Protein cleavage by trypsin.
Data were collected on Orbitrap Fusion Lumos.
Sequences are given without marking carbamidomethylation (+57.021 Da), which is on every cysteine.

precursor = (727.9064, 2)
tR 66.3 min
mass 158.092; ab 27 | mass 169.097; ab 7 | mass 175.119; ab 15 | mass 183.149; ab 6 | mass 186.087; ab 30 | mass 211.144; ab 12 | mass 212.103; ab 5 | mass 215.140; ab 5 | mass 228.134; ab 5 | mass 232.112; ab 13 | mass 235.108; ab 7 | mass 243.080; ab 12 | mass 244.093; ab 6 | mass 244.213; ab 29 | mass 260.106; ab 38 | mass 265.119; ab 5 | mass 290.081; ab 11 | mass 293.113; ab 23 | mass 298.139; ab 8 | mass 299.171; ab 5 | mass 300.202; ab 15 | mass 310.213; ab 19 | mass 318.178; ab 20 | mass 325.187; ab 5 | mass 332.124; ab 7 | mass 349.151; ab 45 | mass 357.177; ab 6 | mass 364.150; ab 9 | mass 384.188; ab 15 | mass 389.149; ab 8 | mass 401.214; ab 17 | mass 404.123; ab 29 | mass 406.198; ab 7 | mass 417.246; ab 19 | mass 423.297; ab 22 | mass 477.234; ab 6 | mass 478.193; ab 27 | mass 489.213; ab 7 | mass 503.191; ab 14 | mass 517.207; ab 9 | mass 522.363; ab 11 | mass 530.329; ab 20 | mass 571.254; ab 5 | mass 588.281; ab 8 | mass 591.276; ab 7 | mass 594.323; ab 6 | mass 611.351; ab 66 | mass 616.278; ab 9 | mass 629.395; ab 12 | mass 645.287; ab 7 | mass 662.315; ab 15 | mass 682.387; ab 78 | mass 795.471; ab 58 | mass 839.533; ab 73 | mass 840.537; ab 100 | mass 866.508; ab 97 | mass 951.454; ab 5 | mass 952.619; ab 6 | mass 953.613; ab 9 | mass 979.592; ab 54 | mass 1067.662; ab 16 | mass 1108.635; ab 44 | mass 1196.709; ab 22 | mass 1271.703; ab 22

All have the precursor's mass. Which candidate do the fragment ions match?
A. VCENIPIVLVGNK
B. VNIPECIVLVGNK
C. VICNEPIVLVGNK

VCENIPIVLVGNK, listed as A.

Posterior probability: 99%
Assignments: 839.533 (y_8) | 260.106 (b_2) | 530.329 (y_5) | 318.178 (y_3) | 417.246 (y_4) | 503.191 (b_4) | 232.112 (a_2) | 629.395 (y_6) | 616.278 (b_5) | 389.149 (b_3) | 588.281 (a_5) | 952.619 (y_9)